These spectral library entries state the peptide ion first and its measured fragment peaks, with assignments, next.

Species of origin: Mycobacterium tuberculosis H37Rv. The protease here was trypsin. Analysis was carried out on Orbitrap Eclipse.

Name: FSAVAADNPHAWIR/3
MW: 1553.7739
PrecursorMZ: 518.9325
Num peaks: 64
110.071 7 imm H
120.081 25 imm F
133.065 12
136.076 5
143.118 7
147.065 4
149.045 38
157.061 3
162.091 4
167.056 5
175.119 9 y1
181.653 4
201.123 6
207.113 8 a2
217.097 11 b2-H2O
221.084 14
223.064 7
225.043 5
235.108 4 b2
281.016 4
281.051 100
288.134 10 b3-H2O
288.203 4 y2
294.181 7
299.062 78
326.966 7
341.018 13
341.694 4 y5++
343.209 5
344.977 25
359.029 16
390.218 7 y6++
415.037 43
442.279 6
460.255 5
474.284 5 y3
487.256 5
491.309 6
502.271 5
504.755 4 y8++
513.316 8
540.270 6 y9++
540.778 5
545.321 9 y4
567.271 5 y10-NH3++
575.793 13 y10++
586.615 6
590.326 6
607.321 4
625.327 5 y11++
641.368 11
673.312 4
673.820 5
682.377 4 y5
744.377 4
779.431 18 y6
803.403 18
893.470 5 y7
973.510 6
1008.502 6 y8
1045.502 5
1079.538 5 y9
1150.578 5 y10
1208.572 4
Probability correct: 0.99

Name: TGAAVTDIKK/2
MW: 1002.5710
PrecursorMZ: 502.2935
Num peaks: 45
110.071 4
115.087 5
117.012 4
123.255 5
129.102 32 y1-H2O
130.087 7 y1-NH3
131.081 31 a2
134.235 6
143.117 7
147.113 13 y1
159.076 100 b2
173.129 15
175.119 13
181.666 13
185.092 20
187.017 6
200.103 8 int(GAA)
212.103 8 b3-H2O
230.114 79 b3
233.793 6
237.128 6
242.187 12 int(IK)
257.197 7 y2-H2O
275.209 42 y2
277.959 7
297.186 9
301.152 32 b4
316.149 10 int(VTD)
352.222 15 y6++
370.903 6
387.190 8 int(AVTD)
387.742 14 y7++
388.294 23 y3
423.260 17 y8++
429.239 8 b9++
451.770 13 y9++
474.259 9
604.369 74 y5
646.386 7
703.437 66 y6
774.474 77 y7
804.385 17
845.514 47 y8
872.489 7
902.532 35 y9
Probability correct: 0.99

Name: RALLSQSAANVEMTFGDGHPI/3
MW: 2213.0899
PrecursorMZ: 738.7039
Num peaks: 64
110.071 18 imm H
120.081 31 imm F
129.102 13
136.076 22
175.119 26
181.669 11
186.124 16
195.087 12 int(GH)
201.124 13 int(LS)
229.118 14 int(VE)
229.155 39 y2
339.142 20
367.138 28 int(GDGH)
369.718 39 b7-H2O++
378.725 13 b7++
405.234 43 b8-H2O++
423.236 15 y4
449.758 16 b9++
450.258 17 b9++ M+1
454.316 34 b4
486.211 22
506.783 17 b10++
514.206 28
538.261 12 y5
541.348 14 b5
555.251 17
556.316 61 b11++
587.258 13
595.286 58 y6
597.250 11
612.823 11
615.254 29
669.401 19 b6
701.400 12
718.298 12
721.365 13
742.350 43 y7
746.295 19
756.437 30 b7
816.419 28
827.470 55 b8
843.402 50 y8
848.339 13
870.511 13 a9
875.343 24
898.511 52 b9
929.502 17
957.415 19
974.443 43 y9
1012.554 89 b10
1013.556 100 b10 M+1
1020.560 20
1021.576 13
1083.619 19
1085.468 13 y10-H2O
1103.483 49 y10
1104.491 52 y10 M+1
1105.481 21
1111.616 23 b11
1112.625 23 b11 M+1
1224.628 13
1240.658 23 b12
1241.665 27 b12 M+1
1317.630 11
Probability correct: 0.99

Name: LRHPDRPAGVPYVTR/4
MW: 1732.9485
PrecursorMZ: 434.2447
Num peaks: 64
110.071 12 imm H
120.081 7
129.102 36
130.086 18
136.076 10 imm Y
145.060 9
147.113 18
158.092 12 y1-NH3
159.113 8
175.119 36 y1
202.083 8
223.108 10
233.129 12
235.119 9
240.136 7
253.166 15 b2-NH3
259.141 9 y2-NH3
261.123 7
270.194 9 b2
276.167 15 y2
317.220 6
318.181 12 y5++
354.221 6
375.236 34 y3
417.900 30
418.268 13
427.921 10
450.251 31
473.257 8
486.780 21
492.267 14 b9-NH3++
500.777 52 b9++
507.260 9
508.264 9
517.275 14
522.299 10
525.269 14
526.271 20
528.313 8
529.304 19
536.314 100
538.299 50 y4
540.288 8
547.327 9
550.312 39 b10++
557.816 59
594.306 8
616.358 8
617.832 7
619.335 8 b5
622.323 12
623.326 17
626.346 43
635.351 23 y5
638.339 8
665.372 7
666.369 19
674.873 95
718.394 11
746.898 30
753.365 11
757.467 11
775.411 32
802.436 9 y14-NH3++
Probability correct: 0.99